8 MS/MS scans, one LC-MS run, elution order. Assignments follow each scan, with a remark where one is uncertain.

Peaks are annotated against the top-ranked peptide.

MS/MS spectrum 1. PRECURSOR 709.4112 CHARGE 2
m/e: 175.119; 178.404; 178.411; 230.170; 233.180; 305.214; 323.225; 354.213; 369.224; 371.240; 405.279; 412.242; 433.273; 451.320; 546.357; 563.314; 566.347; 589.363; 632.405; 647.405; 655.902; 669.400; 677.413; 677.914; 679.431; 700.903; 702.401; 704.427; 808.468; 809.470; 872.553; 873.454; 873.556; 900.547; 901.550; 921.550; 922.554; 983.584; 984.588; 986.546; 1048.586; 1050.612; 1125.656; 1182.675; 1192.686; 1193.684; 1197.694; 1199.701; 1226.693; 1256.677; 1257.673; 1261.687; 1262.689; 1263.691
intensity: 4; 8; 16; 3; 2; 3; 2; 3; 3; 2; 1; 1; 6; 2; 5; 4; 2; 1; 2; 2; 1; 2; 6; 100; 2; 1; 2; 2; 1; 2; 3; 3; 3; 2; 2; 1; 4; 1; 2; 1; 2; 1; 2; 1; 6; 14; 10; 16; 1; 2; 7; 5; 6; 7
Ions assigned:
- 175.119: y1+ +R
- 371.240: y3+ +PV
- 433.273: b1+ +(tmtpro)-Q
- 546.357: b2+ +L
- 647.405: b3+ +T
- 704.427: b4+ +G
- 900.547: b6+ +PV
- 354.213: y3-NH3+
- 808.468: y8-CH4SO+
- 921.550: y9-CH4SO+
- 983.584: b7-CH4SO+
- 405.279: a1+
- 872.553: a6+
- 677.413: precursor-CH4SO++
- 700.903: precursor-NH3++
- 305.214: intact tag
Proposed peptide: (tmtpro)-QLTGPVM(ox)PVR, probability 90%

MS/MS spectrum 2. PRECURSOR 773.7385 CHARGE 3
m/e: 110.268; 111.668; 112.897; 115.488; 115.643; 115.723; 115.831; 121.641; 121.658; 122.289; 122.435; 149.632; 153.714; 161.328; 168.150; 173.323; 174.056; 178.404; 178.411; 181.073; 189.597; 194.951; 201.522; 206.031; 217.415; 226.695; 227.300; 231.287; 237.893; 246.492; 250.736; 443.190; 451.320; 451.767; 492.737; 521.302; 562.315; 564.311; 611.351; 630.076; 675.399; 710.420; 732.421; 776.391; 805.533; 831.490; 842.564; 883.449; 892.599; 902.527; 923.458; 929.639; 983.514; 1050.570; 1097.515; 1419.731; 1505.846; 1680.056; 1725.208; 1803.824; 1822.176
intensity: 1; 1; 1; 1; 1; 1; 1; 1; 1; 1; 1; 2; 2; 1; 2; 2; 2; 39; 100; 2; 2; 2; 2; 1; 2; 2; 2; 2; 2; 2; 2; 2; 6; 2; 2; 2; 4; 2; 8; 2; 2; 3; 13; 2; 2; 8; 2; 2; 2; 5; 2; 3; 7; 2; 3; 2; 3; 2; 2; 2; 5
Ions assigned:
- 451.320: y1+ +K(tmtpro)
- 611.351: y2+ +C(cam)
- 710.420: y3+ +V
- 983.514: y6+ +GTD
- 562.315: b3+ +(tmtpro)-AAD
- 675.399: b4+ +I
- 732.421: b5+ +G
- 831.490: b6+ +V
- 902.527: b7+ +A
Proposed peptide: (tmtpro)-AADIGVAM(ox)GQTGTDVC(cam)K(tmtpro) via the M+1 peak, probability 99%

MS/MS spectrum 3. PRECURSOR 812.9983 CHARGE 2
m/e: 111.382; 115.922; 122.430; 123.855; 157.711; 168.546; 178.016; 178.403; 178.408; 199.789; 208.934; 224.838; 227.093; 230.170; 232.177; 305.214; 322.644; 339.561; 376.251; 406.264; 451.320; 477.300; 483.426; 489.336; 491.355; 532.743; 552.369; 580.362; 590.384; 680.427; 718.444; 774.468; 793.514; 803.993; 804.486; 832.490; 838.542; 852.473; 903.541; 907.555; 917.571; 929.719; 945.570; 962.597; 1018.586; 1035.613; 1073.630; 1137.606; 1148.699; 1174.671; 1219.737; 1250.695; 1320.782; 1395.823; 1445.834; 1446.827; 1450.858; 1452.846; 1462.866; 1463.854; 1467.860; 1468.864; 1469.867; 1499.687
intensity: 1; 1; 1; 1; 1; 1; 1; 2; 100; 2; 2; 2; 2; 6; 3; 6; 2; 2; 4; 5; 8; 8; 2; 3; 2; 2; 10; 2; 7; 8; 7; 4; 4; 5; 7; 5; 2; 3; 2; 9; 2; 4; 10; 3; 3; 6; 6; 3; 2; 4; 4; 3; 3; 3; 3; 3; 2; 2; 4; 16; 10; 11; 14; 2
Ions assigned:
- 451.320: y1+ +K(tmtpro)
- 552.369: y2+ +T
- 680.427: y3+ +Q
- 793.514: y4+ +L
- 907.555: y5+ +N
- 1035.613: y6+ +Q
- 1148.699: y7+ +L
- 1219.737: y8+ +A
- 406.264: b1+ +(tmtpro)-T
- 477.300: b2+ +A
- 590.384: b3+ +L
- 718.444: b4+ +Q
- 832.490: b5+ +N
- 945.570: b6+ +L
- 1073.630: b7+ +Q
- 1174.671: b8+ +T
- 1018.586: y6-NH3+
- 917.571: a6+
- 803.993: precursor-H2O++
- 804.486: precursor-NH3++
- 305.214: intact tag
Proposed peptide: (tmtpro)-TALQNLQTK(tmtpro), probability 99%

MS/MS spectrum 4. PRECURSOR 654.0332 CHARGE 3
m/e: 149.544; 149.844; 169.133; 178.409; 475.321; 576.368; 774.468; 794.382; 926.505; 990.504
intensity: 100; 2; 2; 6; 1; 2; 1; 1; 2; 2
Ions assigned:
- 794.382: y7+
- 990.504: y9+ +PV
- 475.321: b2+ +(tmtpro)-AV
- 576.368: b3+ +T
- 774.468: b5+ +PT
- 926.505: y9-CH4SO+
Proposed peptide: (tmtpro)-AVTPTPVPVVGSQM(ox)TR, probability 90%

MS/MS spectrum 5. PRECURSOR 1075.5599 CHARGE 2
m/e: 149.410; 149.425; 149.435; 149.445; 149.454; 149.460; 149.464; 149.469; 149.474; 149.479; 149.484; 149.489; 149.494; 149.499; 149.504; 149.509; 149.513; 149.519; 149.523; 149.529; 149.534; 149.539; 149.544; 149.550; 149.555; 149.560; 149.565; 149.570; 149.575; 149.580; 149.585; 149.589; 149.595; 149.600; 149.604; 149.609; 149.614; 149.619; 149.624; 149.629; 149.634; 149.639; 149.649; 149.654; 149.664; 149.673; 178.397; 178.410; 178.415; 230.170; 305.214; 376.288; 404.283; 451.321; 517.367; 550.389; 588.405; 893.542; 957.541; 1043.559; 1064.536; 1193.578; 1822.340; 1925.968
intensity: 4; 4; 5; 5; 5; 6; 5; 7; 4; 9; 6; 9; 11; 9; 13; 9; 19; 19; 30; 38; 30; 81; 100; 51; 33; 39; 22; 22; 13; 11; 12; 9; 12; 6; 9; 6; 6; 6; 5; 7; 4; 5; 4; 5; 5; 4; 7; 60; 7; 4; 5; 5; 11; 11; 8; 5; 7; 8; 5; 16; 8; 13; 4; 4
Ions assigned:
- 451.321: y1+ +K(tmtpro)
- 550.389: y2+ +V
- 957.541: y5+ +PM(ox)Y
- 404.283: b1+ +(tmtpro)-V
- 517.367: b2+ +L
- 588.405: b3+ +A
- 1064.536: b7+
- 1193.578: b8+ +E
- 893.542: y5-CH4SO+
- 376.288: a1+
- 1043.559: precursor-CH4SO++
- 305.214: intact tag
Proposed peptide: (tmtpro)-VLASNC(cam)DEPM(ox)YVK(tmtpro), probability 80%

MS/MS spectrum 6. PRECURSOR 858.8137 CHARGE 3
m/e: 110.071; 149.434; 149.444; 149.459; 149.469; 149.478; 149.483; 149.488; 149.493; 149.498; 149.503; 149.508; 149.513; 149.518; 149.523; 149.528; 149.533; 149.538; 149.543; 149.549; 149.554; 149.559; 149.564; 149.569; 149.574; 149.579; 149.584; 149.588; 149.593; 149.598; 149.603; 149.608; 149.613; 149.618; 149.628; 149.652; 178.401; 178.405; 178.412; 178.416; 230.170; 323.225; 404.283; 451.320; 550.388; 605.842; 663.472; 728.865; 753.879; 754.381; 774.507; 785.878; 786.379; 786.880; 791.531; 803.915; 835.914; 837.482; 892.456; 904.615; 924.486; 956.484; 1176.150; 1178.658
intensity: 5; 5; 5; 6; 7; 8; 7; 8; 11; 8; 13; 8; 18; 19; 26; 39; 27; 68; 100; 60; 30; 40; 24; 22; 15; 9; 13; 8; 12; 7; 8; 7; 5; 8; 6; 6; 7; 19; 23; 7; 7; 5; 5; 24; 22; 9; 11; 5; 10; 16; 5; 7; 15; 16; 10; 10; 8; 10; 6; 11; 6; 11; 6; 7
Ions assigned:
- 451.320: y1+ +K(tmtpro)
- 550.388: y2+ +V
- 663.472: y3+ +I
- 791.531: y4+ +Q
- 904.615: y5+ +I
- 404.283: b1+ +(tmtpro)-V
- 785.878: b11++
- 774.507: y4-NH3+
- 110.071: imm(H)
- 786.379: b11++ M+1
- 786.880: b11++ M+2
Proposed peptide: (tmtpro)-VGLTHTM(ox)EHEDVIQIVK(tmtpro) via the M+1 peak, probability 90%

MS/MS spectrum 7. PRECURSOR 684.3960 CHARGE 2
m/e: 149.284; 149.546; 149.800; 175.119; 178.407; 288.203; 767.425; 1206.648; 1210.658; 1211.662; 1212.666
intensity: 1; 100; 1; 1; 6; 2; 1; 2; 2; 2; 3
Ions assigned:
- 175.119: y1+ +R
- 288.203: y2+ +L
- 767.425: b4+
Proposed peptide: (tmtpro)-GIYEALELR, probability 90%

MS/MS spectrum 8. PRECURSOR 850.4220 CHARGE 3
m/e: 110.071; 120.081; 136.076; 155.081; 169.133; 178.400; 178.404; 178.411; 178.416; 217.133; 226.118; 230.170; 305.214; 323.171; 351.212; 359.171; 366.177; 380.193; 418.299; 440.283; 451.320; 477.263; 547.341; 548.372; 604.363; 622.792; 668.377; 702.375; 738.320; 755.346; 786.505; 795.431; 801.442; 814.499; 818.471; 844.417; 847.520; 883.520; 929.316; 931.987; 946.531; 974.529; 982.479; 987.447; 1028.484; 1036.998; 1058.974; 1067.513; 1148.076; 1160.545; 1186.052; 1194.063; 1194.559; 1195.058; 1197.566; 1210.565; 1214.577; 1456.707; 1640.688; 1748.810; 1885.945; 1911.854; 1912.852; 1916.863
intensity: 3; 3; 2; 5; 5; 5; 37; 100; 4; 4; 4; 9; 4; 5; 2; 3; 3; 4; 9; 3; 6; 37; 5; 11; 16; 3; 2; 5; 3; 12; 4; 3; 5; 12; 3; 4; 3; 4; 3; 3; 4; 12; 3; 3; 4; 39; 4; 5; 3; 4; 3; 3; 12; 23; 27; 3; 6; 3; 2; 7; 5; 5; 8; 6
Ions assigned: nothing assigned
Proposed peptide: unassigned

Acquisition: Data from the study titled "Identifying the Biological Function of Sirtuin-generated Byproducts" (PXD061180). The origin of the sample is Homo sapiens. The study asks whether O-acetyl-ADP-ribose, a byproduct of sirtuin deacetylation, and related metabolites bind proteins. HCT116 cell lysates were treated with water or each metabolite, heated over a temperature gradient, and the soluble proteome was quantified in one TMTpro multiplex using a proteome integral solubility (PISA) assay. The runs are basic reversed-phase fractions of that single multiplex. Digestion protease: trypsin. Instrument and fragmentation method: Orbitrap Fusion Lumos, HCD.